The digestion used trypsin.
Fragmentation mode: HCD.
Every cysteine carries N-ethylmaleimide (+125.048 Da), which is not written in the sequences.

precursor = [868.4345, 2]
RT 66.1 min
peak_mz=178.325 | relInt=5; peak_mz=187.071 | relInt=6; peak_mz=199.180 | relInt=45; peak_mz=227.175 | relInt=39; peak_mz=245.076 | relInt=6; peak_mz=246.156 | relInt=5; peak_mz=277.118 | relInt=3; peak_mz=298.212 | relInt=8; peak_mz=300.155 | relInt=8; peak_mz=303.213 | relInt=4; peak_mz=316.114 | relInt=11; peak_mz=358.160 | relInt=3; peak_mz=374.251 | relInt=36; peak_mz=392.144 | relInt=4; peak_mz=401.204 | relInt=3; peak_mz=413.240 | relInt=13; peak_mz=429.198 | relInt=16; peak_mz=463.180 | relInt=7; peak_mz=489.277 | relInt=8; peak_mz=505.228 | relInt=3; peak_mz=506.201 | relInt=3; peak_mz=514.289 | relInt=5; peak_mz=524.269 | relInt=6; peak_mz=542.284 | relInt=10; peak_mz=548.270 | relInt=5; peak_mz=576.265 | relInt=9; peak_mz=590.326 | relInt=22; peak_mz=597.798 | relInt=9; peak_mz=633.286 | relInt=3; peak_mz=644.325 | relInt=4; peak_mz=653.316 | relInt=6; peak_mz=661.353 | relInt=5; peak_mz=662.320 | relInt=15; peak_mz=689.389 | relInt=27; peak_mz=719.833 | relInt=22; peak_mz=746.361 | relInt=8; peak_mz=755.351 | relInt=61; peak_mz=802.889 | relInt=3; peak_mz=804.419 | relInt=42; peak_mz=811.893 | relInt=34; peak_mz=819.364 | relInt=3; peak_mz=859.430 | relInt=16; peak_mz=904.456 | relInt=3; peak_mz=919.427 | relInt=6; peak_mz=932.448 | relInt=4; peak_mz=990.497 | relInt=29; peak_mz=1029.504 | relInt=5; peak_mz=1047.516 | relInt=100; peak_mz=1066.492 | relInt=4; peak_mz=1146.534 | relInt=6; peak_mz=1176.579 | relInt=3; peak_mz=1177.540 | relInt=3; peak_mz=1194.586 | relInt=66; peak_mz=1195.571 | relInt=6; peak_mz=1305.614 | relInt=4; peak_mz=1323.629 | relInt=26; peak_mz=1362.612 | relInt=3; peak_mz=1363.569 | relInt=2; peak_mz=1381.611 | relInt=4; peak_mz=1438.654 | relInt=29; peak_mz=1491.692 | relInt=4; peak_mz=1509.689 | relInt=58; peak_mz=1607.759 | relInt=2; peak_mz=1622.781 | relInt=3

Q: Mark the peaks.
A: 303.21 y2, 374.25 y3, 489.28 y4, 590.33 y5, 689.39 y6, 804.42 y7, 990.50 y8, 1047.52 y9, 524.27 y9 2+, 1194.59 y10, 597.80 y10 2+, 1323.63 y11, 662.32 y11 2+, 1438.65 y12, 719.83 y12 2+, 1509.69 y13, 755.35 y13 2+, 1622.78 y14, 811.89 y14 2+, 227.18 b2, 298.21 b3, 413.24 b4, 542.28 b5, 746.36 b7, 932.45 b8, 1146.53 b10, 1362.61 b12, 1029.50 y9-H2O, 1176.58 y10-H2O, 1305.61 y11-H2O, 653.32 y11-H2O 2+, 1491.69 y13-H2O, 802.89 y14-H2O 2+, 199.18 a2, 514.29 a5, 904.46 a8, 859.43 parent-H2O 2+, 187.07 int AD, 245.08 int DE, 277.12 int EF, 300.16 int LAD, 316.11 int ADE, 392.14 int DEF, 429.20 int LADE, 463.18 int ADEF, 506.20 int FGWD

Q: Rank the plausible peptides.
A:
1. ILADEFGWDVTDARK - very high, 99%

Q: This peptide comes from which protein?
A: Elongation factor 2 (AAT19DRAFT_14093, A0A2T0AAN7, Rhodotorula toruloides), residues 662 to 676; it is shared, with other genes numbering 3.

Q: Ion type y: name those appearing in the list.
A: y2, y3, y4, y5, y6, y7, y8, y9, y10, y11, y12, y13 and y14.

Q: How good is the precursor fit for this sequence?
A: That is an error of -1.9 ppm, since the calculated m/z is 868.4361.

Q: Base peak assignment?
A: It is y9 at m/z 1047.516: the last 9 residues (GWDVTDARK), charge 1+.